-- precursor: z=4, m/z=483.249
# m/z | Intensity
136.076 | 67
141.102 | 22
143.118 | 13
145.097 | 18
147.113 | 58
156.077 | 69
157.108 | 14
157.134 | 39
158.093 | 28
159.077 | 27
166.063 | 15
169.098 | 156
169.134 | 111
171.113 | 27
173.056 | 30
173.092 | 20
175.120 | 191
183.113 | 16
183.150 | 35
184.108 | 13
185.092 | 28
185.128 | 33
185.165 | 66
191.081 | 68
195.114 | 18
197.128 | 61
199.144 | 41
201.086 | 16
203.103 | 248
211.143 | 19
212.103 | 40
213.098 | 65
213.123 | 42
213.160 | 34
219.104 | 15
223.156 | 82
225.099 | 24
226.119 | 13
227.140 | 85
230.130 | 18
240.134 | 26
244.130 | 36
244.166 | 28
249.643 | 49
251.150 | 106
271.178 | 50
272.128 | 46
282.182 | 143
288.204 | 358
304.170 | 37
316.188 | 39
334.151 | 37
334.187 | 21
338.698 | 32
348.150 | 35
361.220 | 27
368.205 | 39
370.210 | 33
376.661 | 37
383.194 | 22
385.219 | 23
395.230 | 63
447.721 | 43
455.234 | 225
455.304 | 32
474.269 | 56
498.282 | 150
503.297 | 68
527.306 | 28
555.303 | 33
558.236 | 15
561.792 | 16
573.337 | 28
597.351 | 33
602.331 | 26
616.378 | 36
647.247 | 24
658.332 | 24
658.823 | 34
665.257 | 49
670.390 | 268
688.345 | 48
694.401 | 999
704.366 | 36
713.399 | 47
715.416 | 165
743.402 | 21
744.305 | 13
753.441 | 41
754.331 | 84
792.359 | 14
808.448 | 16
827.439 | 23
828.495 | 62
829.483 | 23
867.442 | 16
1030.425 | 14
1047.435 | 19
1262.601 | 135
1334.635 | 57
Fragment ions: 175.120 y_1 | 1262.601 y_11 | 688.345 y_12++ | 704.366 y_6 | 555.303 b_5 | 158.093 y_1-NH3 | 527.306 a_5 | 385.219 b_7++ | 157.108 y_1-H2O
Potential peptides:
1. RGQNVLTEGRDEEALSR (0.90)
Modified residues: none | Share of listed intensity explained: 9% | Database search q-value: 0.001 | Source protein: Fumarate hydratase class I (fumB, A0ABY3Z0A9) | Position in protein: 115-131 | Organism: Streptomyces rimosus | Order not fixed by the main ion series: R1-V5, E8-D11, E12-S16

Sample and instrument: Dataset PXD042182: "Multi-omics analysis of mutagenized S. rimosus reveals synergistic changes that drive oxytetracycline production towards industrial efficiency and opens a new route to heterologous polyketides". Source species: Streptomyces rimosus subsp. rimosus. Recorded for this sample: material: cells. Proteolytic enzyme: trypsin. The data come from Q Exactive HF. Multiply charged fragments may be listed at their singly charged m/z, since the data were charge-deconvoluted.